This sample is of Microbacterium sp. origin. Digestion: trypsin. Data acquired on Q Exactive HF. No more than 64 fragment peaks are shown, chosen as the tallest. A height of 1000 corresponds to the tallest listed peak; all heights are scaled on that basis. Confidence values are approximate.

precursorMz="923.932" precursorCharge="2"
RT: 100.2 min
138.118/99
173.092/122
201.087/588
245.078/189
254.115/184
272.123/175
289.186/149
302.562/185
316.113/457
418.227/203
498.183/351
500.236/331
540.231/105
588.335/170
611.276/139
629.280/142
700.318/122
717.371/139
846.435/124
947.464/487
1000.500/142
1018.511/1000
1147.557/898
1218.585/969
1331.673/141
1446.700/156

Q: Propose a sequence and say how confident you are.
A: EAAEDLAEATEEAVEAAK [0.99]

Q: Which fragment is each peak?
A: y3 (289.186), y4 (418.227), y6 (588.335), y7 (717.371), y8 (846.435), y9 (947.464), y10 (1018.511), y11 (1147.557), y12 (1218.585), y13 (1331.673), y14 (1446.700), b2 (201.087), b3 (272.123), b6 (629.280), b7 (700.318), y10-H2O (1000.500), b3-H2O (254.115), b5-H2O (498.183), b6-H2O (611.276), a2 (173.092), internal-ED (245.078), internal-AED (316.113)

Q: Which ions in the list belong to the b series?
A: b2, b3, b6 and b7.

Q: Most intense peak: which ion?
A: Ion y10 is the peak at m/z 1018.511: the last 10 residues (ATEEAVEAAK), charge 1+.

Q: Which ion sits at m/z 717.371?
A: The ion at m/z 717.371 is y7, corresponding to the last 7 residues (EAVEAAK), charge 1+.

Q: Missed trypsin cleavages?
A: None present.